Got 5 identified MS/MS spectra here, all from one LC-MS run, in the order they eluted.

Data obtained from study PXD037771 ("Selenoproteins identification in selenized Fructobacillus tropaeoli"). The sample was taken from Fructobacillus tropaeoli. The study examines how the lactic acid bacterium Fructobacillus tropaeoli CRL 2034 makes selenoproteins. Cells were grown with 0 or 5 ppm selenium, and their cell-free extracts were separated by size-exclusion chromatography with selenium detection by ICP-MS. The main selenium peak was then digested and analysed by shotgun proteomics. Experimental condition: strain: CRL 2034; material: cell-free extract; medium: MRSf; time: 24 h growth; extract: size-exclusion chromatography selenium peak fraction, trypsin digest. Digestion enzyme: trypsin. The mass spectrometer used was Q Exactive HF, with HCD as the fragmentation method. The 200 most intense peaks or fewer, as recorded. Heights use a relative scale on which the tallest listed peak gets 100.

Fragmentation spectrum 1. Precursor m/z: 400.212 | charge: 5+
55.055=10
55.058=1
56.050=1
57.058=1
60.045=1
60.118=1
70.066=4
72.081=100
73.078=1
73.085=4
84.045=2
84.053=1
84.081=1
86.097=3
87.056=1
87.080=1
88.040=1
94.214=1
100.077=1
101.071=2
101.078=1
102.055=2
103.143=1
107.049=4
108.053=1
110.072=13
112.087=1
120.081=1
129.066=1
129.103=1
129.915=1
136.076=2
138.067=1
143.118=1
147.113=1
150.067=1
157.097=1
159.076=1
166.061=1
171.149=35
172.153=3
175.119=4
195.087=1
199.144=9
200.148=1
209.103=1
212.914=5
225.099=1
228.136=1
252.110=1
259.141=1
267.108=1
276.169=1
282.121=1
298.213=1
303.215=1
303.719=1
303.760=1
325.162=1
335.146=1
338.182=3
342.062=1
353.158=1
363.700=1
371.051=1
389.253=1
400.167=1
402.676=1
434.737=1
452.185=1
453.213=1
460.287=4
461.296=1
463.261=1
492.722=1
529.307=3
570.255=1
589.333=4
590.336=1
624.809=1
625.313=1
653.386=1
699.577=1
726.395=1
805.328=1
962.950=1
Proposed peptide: VVVVGASHGGHEAAHEALTR
P(correct): 90%
Annotation:
y1	175.119
y2	276.169
y3	389.253
y4	460.287
y5	589.333
y6	726.395
y6 2+	363.700
y8 2+	434.737
y12 2+	624.809
b2	199.144
b3	298.213
y2-NH3	259.141
a2	171.149
int. GA-CO	101.071
int. GA	129.066
int. VG-CO	129.103
int. VG	157.097
int. AS	159.076
int. HG	195.087
int. AH	209.103
int. SH	225.099
int. VGA	228.136
int. HGG	252.110
int. HE	267.108
int. SHG	282.121
int. GASH	353.158
immonium S	60.045
immonium V	72.081
immonium E-H2O	84.045
immonium L/I	86.097
immonium E	102.055
immonium H	110.072
immonium R-NH3	112.087
immonium V 13C	73.085
a2 13C	172.153
b2 13C	200.148
y5 13C	590.336
y12 2+ 13C	625.313

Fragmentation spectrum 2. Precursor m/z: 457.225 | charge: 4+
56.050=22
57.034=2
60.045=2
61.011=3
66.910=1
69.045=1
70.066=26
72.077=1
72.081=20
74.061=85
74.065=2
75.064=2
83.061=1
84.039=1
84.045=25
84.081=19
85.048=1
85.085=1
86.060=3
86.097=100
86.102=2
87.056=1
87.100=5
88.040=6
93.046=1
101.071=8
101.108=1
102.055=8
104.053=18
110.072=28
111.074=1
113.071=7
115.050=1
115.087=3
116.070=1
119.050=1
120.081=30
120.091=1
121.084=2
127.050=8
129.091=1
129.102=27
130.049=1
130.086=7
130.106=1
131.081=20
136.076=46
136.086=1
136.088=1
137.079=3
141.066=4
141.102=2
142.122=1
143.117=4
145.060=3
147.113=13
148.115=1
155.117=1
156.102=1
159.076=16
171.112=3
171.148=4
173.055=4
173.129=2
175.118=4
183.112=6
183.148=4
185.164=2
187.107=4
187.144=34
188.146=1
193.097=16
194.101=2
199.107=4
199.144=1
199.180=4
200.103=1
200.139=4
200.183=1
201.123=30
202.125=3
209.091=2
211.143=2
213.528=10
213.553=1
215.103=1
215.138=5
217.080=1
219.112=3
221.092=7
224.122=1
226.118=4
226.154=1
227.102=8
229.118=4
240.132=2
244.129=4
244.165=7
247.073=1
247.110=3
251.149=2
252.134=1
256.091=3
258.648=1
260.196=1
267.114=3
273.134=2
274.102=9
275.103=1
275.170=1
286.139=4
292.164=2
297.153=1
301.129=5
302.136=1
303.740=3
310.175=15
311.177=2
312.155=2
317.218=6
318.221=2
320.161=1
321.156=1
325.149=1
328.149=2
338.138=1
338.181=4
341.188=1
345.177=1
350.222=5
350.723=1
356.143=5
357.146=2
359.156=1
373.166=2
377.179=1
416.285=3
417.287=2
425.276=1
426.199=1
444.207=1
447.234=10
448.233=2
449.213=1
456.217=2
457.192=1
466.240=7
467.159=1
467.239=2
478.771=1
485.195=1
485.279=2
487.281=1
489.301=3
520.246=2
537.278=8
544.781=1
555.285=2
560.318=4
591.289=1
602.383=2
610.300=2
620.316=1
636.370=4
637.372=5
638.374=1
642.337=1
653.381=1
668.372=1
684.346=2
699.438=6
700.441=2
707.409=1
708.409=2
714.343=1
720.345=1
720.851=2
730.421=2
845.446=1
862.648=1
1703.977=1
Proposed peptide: TGDLGYMDKDGLLHYK
P(correct): 99%
Annotation:
y1	147.113
y1 2+	74.061
y2	310.175
y3	447.234
y3 2+	224.122
y4	560.318
y6	730.421
y7	845.446
y8 2+	487.281
y12 2+	720.345
b2	159.076
b3	274.102
b5	444.207
y1-H2O	129.102
y1-NH3	130.086
y2-H2O	292.164
b2-H2O	141.066
b3-H2O	256.091
b5-H2O	426.199
a2	131.081
int. LG-CO	143.117
int. GD-CO	145.060
int. LG	171.112
int. GD	173.055
int. GY-CO	193.097
int. DL-CO	201.123
int. GY	221.092
int. DL	229.118
int. DK	244.129
int. MD	247.073
int. LH	251.149
int. HY-CO	273.134
int. GDL	286.139
int. HY	301.129
int. DKD	359.156
int. GYMD	467.159
immonium K-NH3	84.081
immonium L/I	86.097
immonium D	88.040
immonium K	101.108
immonium M	104.053
immonium H	110.072
immonium Y	136.076
immonium K-NH3 13C	85.085
immonium L/I 13C	87.100
immonium H 13C	111.074
y1-H2O 13C	130.106
immonium Y 13C	137.079
y1 13C	148.115
int. GY-CO 13C	194.101
int. DL-CO 13C	202.125
b3 13C	275.103
y2 13C	311.177
y3 13C	448.233
y12 2+ 13C	720.851
Probably mixed in: TIPLTLAGK, charge 2, m/z 457.29; its peaks: b2 215.138, y3 275.170, b4 425.276, y5 489.301, y6 602.383, y7 699.438

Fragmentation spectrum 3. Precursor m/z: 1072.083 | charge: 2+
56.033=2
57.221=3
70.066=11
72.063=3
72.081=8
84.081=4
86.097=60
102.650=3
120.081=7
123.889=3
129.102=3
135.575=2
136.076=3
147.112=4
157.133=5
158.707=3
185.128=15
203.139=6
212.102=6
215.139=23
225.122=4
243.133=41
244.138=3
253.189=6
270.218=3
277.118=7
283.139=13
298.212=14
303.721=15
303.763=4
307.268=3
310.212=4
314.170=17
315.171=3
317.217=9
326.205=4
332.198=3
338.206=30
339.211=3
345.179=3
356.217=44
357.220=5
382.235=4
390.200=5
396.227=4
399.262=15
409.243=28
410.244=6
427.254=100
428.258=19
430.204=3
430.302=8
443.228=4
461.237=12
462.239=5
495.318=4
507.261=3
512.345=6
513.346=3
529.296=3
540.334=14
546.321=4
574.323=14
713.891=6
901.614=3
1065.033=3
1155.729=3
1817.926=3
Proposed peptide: EIIAIFPNAIQGGMEELGIK
P(correct): 90%
Annotation:
y1	147.112
y3	317.217
y4	430.302
b2	243.133
b3	356.217
b4	427.254
b5	540.334
y1-H2O	129.102
b2-H2O	225.122
b3-H2O	338.206
b4-H2O	409.243
a2	215.139
a4	399.262
a5	512.345
int. IA-CO	157.133
int. IA	185.128
int. PN	212.102
int. PNA	283.139
int. IIA	298.212
int. AIF	332.198
int. PNAI	396.227
int. FPNA	430.204
immonium P	70.066
immonium K-NH3	84.081
immonium L/I	86.097
immonium F	120.081
b2 13C	244.138
b3-H2O 13C	339.211
b3 13C	357.220
b4-H2O 13C	410.244
b4 13C	428.258
a5 13C	513.346

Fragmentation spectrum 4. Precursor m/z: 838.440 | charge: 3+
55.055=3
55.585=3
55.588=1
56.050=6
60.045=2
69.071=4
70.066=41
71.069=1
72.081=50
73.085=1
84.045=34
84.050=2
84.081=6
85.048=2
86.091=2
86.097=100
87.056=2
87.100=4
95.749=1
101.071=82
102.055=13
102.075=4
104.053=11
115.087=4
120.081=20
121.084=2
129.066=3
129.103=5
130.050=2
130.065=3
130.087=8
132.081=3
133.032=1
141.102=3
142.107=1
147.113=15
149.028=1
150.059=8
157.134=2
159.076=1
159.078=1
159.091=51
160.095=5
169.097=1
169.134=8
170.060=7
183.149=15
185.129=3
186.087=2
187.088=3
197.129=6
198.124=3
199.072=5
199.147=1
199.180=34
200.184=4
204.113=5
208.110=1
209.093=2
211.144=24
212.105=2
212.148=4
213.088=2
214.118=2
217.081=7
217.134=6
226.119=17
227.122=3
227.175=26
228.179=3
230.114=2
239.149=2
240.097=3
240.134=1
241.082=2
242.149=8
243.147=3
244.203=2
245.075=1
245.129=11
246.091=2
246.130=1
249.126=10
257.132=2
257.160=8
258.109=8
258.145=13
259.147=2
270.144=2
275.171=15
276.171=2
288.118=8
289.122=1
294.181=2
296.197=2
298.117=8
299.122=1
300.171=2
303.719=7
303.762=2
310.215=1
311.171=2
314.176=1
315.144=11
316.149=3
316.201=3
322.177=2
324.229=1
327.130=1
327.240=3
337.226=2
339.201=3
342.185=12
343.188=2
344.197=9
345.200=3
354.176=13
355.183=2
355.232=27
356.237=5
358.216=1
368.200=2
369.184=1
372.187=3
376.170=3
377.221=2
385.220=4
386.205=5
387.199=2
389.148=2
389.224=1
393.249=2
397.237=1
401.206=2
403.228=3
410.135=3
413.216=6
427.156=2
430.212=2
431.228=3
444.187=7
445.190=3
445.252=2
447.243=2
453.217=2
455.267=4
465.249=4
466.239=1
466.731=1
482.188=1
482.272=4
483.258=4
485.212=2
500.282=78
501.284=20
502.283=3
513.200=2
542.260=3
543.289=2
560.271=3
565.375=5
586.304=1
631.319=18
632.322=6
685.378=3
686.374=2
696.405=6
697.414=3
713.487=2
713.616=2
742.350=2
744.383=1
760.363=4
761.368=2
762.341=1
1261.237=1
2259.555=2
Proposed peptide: LLQPIMPFVSEAIWQEMPQQK
P(correct): 99%
Annotation:
y1	147.113
y2	275.171
y3	403.228
y4	500.282
y5	631.319
y6	760.363
b2	227.175
b3	355.232
b5	565.375
b6	696.405
y1-H2O	129.103
y1-NH3	130.087
y2-H2O	257.160
y2-NH3	258.145
y3-H2O	385.220
y3-NH3	386.205
y4-H2O	482.272
y4-NH3	483.258
y6-H2O	742.350
b3-H2O	337.226
a2	199.180
a3	327.240
int. AI-CO	157.134
int. PI-CO	183.149
int. AI	185.129
int. QP-CO	198.124
int. SE-H2O	199.072
int. PI	211.144
int. SE	217.081
int. IM-CO	217.134
int. QP	226.119
int. QE-CO	230.114
int. QE-H2O	240.097
int. LQ	242.149
int. IM	245.129
int. QE	258.109
int. SEA	288.118
int. IW	300.171
int. WQ	315.144
int. VSE	316.149
int. LQP	339.201
int. PIM	342.185
int. PFV	344.197
int. PQQ	354.176
int. MPF	376.170
int. QEM	389.148
int. PFVS	431.228
int. WQE	444.187
int. MPQQ	485.212
int. PFVSE	560.271
int. PIMPF	586.304
immonium S	60.045
immonium P	70.066
immonium V	72.081
immonium E-H2O	84.045
immonium K-NH3	84.081
immonium L/I	86.097
immonium Q	101.071
immonium E	102.055
immonium M	104.053
immonium F	120.081
immonium W	159.091
immonium P 13C	71.069
immonium V 13C	73.085
immonium E-H2O 13C	85.048
immonium L/I 13C	87.100
immonium Q 13C	102.075
immonium F 13C	121.084
immonium W 13C	160.095
a2 13C	200.184
int. PI 13C	212.148
int. QP 13C	227.122
b2 13C	228.179
int. IM 13C	246.130
y2-NH3 13C	259.147
y2 13C	276.171
int. SEA 13C	289.122
int. PIM 13C	343.188
int. PFV 13C	345.200
int. PQQ 13C	355.183
b3 13C	356.237
int. WQE 13C	445.190
y4 13C	501.284
y4 13C2	502.283
y5 13C	632.322
b6 13C	697.414
y6 13C	761.368

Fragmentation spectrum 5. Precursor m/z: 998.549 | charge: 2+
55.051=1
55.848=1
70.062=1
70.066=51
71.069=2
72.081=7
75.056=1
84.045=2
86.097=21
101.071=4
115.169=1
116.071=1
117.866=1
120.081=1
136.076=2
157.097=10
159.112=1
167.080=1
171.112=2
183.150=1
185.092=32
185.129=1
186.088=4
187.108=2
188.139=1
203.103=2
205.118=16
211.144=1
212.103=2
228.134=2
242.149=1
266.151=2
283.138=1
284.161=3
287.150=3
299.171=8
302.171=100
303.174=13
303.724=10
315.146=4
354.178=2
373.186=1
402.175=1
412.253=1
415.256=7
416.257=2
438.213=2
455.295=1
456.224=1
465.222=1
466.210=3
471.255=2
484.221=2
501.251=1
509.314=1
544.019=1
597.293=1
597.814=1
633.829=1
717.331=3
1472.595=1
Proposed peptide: QWSVLNLAAQTALGQIPSV
P(correct): 90%
Annotation:
y2	205.118
y3	302.171
y4	415.256
b2	315.146
b3	402.175
b4	501.251
y2-H2O	187.108
y3-H2O	284.161
b4-NH3	484.221
b5-NH3	597.293
a1	101.071
a2	287.150
int. PS-CO	157.097
int. PS-H2O	167.080
int. LG	171.112
int. IP-CO	183.150
int. PS	185.092
int. LA	185.129
int. GQ	186.088
int. IP	211.144
int. LN	228.134
int. QI	242.149
int. NLA	299.171
int. WSV	373.186
int. LNLA	412.253
immonium P	70.066
immonium V	72.081
immonium Q-NH3	84.045
immonium L/I	86.097
immonium P 13C	71.069
y3 13C	303.174
y4 13C	416.257